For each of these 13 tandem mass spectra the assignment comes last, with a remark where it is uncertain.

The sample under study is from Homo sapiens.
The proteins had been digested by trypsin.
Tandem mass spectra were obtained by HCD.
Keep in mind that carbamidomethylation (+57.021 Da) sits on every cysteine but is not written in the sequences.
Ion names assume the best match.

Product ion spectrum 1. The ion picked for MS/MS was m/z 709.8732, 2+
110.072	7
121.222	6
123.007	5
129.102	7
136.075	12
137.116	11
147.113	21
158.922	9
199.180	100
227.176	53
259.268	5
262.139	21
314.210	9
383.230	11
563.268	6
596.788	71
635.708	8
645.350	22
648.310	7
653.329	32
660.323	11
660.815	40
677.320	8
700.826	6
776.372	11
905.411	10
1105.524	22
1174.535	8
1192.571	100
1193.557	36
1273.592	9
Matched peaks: 147.113: y1 | 262.139: y2 | 648.310: y5 | 776.372: y6 | 905.411: y7 | 1105.524: y9 | 1192.571: y10 | 596.788: y10 2+ | 653.329: y11 2+ | 227.176: b2 | 314.210: b3 | 129.102: y1-H2O | 1174.535: y10-H2O | 383.230: b4-H2O | 199.180: a2
Best hit: IISSIEQKEEN(deam)K [very strong, 99%]
Formula: C60H103N15O24

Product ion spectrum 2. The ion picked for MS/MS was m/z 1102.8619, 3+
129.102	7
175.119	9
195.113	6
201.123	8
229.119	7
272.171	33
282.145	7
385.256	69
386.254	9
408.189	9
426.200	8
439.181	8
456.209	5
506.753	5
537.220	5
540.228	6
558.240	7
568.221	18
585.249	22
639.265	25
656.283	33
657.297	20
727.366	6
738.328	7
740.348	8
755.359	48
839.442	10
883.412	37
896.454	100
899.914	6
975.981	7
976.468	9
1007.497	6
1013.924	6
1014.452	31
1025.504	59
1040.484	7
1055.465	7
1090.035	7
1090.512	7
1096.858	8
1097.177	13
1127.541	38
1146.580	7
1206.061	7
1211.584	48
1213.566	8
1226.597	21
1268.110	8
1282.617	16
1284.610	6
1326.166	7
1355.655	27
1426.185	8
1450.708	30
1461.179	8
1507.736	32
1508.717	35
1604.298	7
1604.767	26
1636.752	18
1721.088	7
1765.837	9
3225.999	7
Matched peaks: 175.119: y1 | 272.171: y2 | 385.256: y3 | 839.442: y7 | 896.454: y8 | 1025.504: y9 | 1211.584: y10 | 1282.617: y11 | 1450.708: y13 | 1507.736: y14 | 1636.752: y15 | 1765.837: y16 | 883.412: y16 2+ | 975.981: y18 2+ | 1040.484: y19 2+ | 1090.035: y20 2+ | 1146.580: y21 2+ | 1604.298: y29 2+ | 1206.061: b22 2+ | 1007.497: y9-H2O | 439.181: b4-H2O | 568.221: b5-H2O | 639.265: b6-H2O | 738.328: b7-H2O | 1096.858: parent-H2O 3+ | 1097.177: parent-NH3 3+ | 201.123: int. DL-CO | 229.119: int. DL
Best hit: (ac)-GDLEEAVQMLVEGKEEGPAAWEGPNQDLPR [very strong, 99%]
Formula: C142H220N38O51S

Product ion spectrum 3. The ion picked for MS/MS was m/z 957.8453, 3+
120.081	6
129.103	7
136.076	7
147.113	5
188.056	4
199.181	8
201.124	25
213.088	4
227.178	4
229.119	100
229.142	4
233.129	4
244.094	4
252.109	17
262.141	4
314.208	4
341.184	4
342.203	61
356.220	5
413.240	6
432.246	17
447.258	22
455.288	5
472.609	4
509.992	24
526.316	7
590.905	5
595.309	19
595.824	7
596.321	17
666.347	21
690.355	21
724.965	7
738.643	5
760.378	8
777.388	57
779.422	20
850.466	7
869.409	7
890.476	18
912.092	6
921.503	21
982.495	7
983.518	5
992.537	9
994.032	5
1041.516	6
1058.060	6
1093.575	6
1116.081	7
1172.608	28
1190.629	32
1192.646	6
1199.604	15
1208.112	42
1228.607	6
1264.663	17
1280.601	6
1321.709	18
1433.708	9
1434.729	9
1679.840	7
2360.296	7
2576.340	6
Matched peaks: 147.113: y1 | 262.141: y2 | 432.246: y4 | 595.309: y5 | 666.347: y6 | 779.422: y7 | 850.466: y8 | 921.503: y9 | 992.537: y10 | 1093.575: y11 | 1190.629: y12 | 595.824: y12 2+ | 1434.729: y14 | 244.094: b3 | 129.103: y1-H2O | 341.184: int. PTAA | 342.203: int. IIN(deam) | 136.076: immonium Y
Best hit: DAGTITGLNVLRIIN(deam)EPTAAAIAYGLDK [weak, 50%]; alternatively DAGTITGLN(deam)VLRIINEPTAAAIAYGLDK [very weak, 30%]; alternatively DAGTITGLNVLRIINEPTAAAIAYGLDK isolated at M+1 [very weak, 10%]

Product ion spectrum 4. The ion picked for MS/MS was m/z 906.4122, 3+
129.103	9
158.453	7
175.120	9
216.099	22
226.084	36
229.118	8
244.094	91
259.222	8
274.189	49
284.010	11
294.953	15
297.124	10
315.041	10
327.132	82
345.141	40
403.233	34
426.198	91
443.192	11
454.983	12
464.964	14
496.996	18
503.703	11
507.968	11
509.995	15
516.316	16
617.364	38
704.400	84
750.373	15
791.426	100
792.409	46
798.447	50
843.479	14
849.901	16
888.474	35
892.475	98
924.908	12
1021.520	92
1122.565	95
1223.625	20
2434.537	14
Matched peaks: 175.120: y1 | 274.189: y2 | 403.233: y3 | 516.316: y4 | 617.364: y5 | 704.400: y6 | 791.426: y7 | 892.475: y8 | 1021.520: y9 | 1122.565: y10 | 1223.625: y11 | 244.094: b2 | 345.141: b3 | 226.084: b2-H2O | 327.132: b3-H2O | 426.198: b4-H2O | 216.099: a2 | 229.118: int. EV
Best hit: NETVSSNSSNNTGNSTTETSSTLEVR isolated at M+1 [moderate, 75%]

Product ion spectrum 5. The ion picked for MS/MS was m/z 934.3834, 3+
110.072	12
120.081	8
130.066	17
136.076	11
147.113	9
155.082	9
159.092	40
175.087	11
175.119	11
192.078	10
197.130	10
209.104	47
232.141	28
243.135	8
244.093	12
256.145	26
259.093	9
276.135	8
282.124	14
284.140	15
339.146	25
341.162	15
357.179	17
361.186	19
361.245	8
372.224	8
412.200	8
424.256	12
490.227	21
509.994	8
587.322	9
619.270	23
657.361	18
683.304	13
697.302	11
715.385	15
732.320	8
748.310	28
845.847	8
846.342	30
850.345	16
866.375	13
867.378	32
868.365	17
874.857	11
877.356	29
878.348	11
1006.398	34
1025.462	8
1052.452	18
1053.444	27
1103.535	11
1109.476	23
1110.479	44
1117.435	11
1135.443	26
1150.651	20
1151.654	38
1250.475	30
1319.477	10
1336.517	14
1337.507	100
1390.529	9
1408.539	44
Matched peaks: 175.119: y1 | 232.141: y2 | 361.186: y3 | 490.227: y4 | 619.270: y5 | 748.310: y6 | 877.356: y7 | 1006.398: y8 | 1135.443: y9 | 1250.475: y10 | 1337.507: y11 | 1408.539: y12 | 846.342: y14 2+ | 874.857: y15 2+ | 209.104: b2 | 867.378: b9 | 1110.479: b11 | 697.302: b13 2+ | 1319.477: y11-H2O | 1390.529: y12-H2O | 850.345: b9-NH3 | 155.082: int. GP | 256.145: int. PW-CO | 259.093: int. EE | 284.140: int. PW | 341.162: int. WGP | 412.200: int. AWGP | 110.072: immonium H | 120.081: immonium F | 159.092: immonium W
Best hit: AHPDFNGGAWGPWASDEEEEEEEGR [very strong, 99%]
Formula: C120H161N33O46

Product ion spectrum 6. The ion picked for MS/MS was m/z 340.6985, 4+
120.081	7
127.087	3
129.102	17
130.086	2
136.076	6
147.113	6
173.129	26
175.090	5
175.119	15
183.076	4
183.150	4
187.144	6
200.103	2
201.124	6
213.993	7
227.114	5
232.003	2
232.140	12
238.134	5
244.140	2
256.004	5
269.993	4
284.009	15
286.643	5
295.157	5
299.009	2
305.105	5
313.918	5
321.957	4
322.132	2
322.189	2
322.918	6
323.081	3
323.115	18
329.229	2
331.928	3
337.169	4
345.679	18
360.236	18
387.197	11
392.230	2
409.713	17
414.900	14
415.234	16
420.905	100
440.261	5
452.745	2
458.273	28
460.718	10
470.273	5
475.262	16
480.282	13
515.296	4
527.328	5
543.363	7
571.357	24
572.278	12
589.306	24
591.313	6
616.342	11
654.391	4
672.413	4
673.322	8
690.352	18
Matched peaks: 175.119: y1 | 232.140: y2 | 360.236: y3 | 475.262: y4 | 238.134: y4 2+ | 589.306: y5 | 295.157: y5 2+ | 690.352: y6 | 345.679: y6 2+ | 452.745: y8 2+ | 572.278: y5-NH3 | 286.643: y5-NH3 2+ | 673.322: y6-NH3 | 337.169: y6-NH3 2+
Best hit: VNKITITNDKGR isolated at M+1 [strong, 85%]
Formula: C57H103N19O19

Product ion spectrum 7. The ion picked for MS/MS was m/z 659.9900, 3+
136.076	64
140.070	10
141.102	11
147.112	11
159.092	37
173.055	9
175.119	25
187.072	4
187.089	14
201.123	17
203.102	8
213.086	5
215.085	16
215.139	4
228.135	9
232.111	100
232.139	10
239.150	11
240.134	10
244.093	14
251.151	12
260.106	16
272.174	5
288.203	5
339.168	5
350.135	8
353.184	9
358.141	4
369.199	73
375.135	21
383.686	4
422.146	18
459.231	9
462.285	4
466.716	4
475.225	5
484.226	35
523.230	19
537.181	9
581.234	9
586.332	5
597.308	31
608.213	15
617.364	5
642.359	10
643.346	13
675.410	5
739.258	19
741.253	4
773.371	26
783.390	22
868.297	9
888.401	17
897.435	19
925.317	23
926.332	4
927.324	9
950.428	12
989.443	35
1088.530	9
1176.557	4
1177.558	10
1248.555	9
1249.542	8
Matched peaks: 175.119: y1 | 232.139: y2 | 369.199: y3 | 484.226: y4 | 597.308: y5 | 783.390: y6 | 897.435: y7 | 383.686: y6-NH3 2+ | 239.150: b2-H2O | 240.134: b2-NH3 | 353.184: b6-H2O 2+ | 950.428: b8-NH3 | 475.225: b8-H2O 2+ | 1176.557: b10-H2O | 1177.558: b10-NH3 | 159.092: immonium W
Best hit: QKLHTDDELNWLDHGR isolated at M+1 [strong, 90%]
Formula: C85H129N27O28

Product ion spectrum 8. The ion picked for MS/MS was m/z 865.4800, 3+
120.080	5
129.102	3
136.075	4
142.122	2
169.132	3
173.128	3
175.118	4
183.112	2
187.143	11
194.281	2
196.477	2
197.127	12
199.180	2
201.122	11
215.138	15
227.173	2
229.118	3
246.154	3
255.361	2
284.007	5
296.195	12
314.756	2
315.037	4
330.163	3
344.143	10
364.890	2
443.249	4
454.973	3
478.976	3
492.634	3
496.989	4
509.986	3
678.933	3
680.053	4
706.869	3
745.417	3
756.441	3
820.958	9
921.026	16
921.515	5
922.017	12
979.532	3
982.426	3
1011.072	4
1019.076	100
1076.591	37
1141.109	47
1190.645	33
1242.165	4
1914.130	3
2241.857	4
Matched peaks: 175.118: y1 | 756.441: y12 2+ | 820.958: y13 2+ | 1019.076: y17 2+ | 1076.591: y18 2+ | 1141.109: y19 2+ | 1190.645: y20 2+ | 215.138: b2 | 443.249: b4 | 197.127: b2-H2O | 296.195: b3-H2O | 187.143: a2 | 173.128: int. TV-CO | 183.112: int. TV-H2O | 201.122: int. TV | 229.118: int. VE | 330.163: int. TVE | 344.143: int. VED | 136.075: immonium Y
Best hit: LTVEDPVTVEYITRYIASLKQR [strong, 90%]
Formula: C117H192N30O36

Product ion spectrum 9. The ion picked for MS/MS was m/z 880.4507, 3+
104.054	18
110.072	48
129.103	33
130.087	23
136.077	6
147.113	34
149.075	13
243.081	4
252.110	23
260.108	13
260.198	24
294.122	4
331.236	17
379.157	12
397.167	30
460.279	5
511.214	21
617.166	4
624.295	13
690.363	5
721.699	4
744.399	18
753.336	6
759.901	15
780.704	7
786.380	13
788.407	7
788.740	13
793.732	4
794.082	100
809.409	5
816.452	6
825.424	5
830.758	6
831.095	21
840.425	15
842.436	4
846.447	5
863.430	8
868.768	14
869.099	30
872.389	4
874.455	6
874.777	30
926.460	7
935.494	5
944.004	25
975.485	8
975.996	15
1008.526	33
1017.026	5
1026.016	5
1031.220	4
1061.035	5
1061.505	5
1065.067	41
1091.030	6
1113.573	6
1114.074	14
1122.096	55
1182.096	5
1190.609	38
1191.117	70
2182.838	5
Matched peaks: 147.113: y1 | 260.198: y2 | 331.236: y3 | 460.279: y4 | 690.363: y6 | 944.004: y17 2+ | 1008.526: y18 2+ | 1065.067: y19 2+ | 1122.096: y20 2+ | 1190.609: y21 2+ | 794.082: y21 3+ | 260.108: b2 | 397.167: b3 | 511.214: b4 | 624.295: b5 | 753.336: b6 | 975.485: b17 2+ | 1026.016: b18 2+ | 129.103: y1-H2O | 130.087: y1-NH3 | 935.494: y17-NH3 2+ | 1113.573: y20-NH3 2+ | 1182.096: y21-NH3 2+ | 243.081: b2-NH3 | 379.157: b3-H2O | 874.455: parent-H2O 3+ | 874.777: parent-NH3 3+ | 252.110: int. HN | 104.054: immonium M | 110.072: immonium H | 1114.074: y20-NH3 2+ 13C | 1191.117: y21 2+ 13C
Best hit: MQHNLEQQIQARNTTGVTEEALK [very strong, 99%]
Formula: C109H183N35O39S

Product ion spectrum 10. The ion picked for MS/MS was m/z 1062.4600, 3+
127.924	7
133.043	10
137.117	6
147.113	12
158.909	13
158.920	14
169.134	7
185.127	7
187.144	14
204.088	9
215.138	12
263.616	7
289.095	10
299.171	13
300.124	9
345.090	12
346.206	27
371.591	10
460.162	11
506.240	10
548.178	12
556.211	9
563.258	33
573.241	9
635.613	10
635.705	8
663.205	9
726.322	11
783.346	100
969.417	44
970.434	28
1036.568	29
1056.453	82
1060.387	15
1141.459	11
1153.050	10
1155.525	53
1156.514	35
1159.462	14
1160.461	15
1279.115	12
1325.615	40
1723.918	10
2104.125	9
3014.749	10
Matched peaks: 147.113: y1 | 346.206: y3 | 506.240: y4 | 563.258: y5 | 726.322: y6 | 783.346: y7 | 969.417: y8 | 1056.453: y9 | 1155.525: y10 | 1325.615: y12 | 548.178: b5 | 663.205: b6 | 1060.387: b11 | 1159.462: b12 | 1153.050: y21-NH3 2+ | 345.090: b3-H2O | 1141.459: b12-H2O | 289.095: int. CQ | 299.171: int. GQL | 133.043: immonium C(cam) | 1160.461: b12 13C
Best hit: DSCQGDSGGPVVCN(deam)GQLQGIVSWGYGCAQK [moderate, 70%]; alternatively DSCQGDSGGPVVCNGQ(deam)LQGIVSWGYGCAQK [very weak, 10%]; alternatively DSCQGDSGGPVVCNGQLQ(deam)GIVSWGYGCAQK [very weak, 5%]

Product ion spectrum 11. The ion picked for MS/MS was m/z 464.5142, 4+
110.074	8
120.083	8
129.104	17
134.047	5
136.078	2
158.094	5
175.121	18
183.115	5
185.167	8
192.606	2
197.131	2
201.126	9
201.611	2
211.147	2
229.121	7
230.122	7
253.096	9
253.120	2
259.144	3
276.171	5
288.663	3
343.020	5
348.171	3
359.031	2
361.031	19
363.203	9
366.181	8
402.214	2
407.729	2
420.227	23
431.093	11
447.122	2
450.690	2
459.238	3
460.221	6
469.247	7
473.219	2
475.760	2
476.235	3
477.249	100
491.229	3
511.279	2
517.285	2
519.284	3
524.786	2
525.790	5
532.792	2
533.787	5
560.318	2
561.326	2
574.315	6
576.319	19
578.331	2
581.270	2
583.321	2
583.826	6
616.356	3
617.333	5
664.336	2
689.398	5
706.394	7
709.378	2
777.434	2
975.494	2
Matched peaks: 175.121: y1 | 276.171: y2 | 363.203: y3 | 420.227: y4 | 477.249: y5 | 576.319: y6 | 288.663: y6 2+ | 689.398: y7 | 158.094: y1-NH3 | 259.144: y2-NH3 | 402.214: y4-H2O | 201.611: y4-H2O 2+ | 459.238: y5-H2O | 460.221: y5-NH3 | 230.122: y5-H2O 2+ | 253.120: b2-H2O | 469.247: b8-NH3 2+ | 525.790: b9-NH3 2+
Best hit: (ac)-LDKGQIQEIVLVGGSTR [strong, 85%]
Formula: C80H139N23O27

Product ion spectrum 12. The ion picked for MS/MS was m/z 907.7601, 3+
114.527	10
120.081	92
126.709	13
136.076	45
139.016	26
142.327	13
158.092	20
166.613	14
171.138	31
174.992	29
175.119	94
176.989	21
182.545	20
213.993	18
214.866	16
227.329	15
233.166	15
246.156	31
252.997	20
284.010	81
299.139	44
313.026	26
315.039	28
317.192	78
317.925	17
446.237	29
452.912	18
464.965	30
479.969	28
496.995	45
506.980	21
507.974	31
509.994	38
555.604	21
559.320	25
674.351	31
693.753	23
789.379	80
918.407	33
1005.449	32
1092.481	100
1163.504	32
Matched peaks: 175.119: y1 | 246.156: y2 | 317.192: y3 | 446.237: y4 | 559.320: y5 | 674.351: y6 | 789.379: y7 | 918.407: y8 | 1005.449: y9 | 1092.481: y10 | 1163.504: y11 | 158.092: y1-NH3 | 299.139: a2 | 120.081: immonium F | 136.076: immonium Y
Best hit: YYQGSQGVIFVLDSASSEDDLEAAR isolated at M+1 [moderate, 80%]; alternatively YYQGSQ(deam)GVIFVLDSASSEDDLEAAR [very weak, 5%]

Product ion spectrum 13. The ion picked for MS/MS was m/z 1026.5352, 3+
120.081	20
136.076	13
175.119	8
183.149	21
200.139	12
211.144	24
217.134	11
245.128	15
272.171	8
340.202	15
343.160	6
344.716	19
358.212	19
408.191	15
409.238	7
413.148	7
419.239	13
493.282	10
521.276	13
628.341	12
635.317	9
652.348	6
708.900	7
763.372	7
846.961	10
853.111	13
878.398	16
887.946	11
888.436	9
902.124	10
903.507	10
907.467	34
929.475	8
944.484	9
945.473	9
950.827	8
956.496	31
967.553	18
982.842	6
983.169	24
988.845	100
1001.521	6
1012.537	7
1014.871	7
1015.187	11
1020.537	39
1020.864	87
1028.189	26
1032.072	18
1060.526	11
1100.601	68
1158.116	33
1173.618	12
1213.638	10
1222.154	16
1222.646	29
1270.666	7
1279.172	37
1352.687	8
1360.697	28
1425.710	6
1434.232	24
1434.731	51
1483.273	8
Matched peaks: 175.119: y1 | 272.171: y2 | 419.239: y3 | 344.716: y5 2+ | 409.238: y6 2+ | 708.900: y11 2+ | 846.961: y13 2+ | 903.507: y14 2+ | 967.553: y15 2+ | 1032.072: y16 2+ | 1100.601: y17 2+ | 1158.116: y18 2+ | 1222.154: y19 2+ | 1279.172: y20 2+ | 1360.697: y21 2+ | 907.467: y21 3+ | 1434.232: y22 2+ | 988.845: y23 3+ | 211.144: b2 | 358.212: b3 | 521.276: b4 | 635.317: b5 | 763.372: b6 | 878.398: b7 | 887.946: b14 2+ | 944.484: b15 2+ | 929.475: y7-NH3 | 1060.526: y8-NH3 | 1173.618: y9-NH3 | 1213.638: y19-NH3 2+ | 1425.710: y22-NH3 2+ | 340.202: b3-H2O | 183.149: a2 | 493.282: a4 | 1020.537: parent-H2O 3+ | 1020.864: parent-NH3 3+ | 217.134: int. PF-CO | 245.128: int. PF | 408.191: int. PFY | 120.081: immonium F | 136.076: immonium Y | 1222.646: y19 2+ 13C | 1434.731: y22 2+ 13C
Best hit: LPFYNQDHEKLFELILMEEIRFPR [very strong, 99%]
Formula: C144H217N35O38S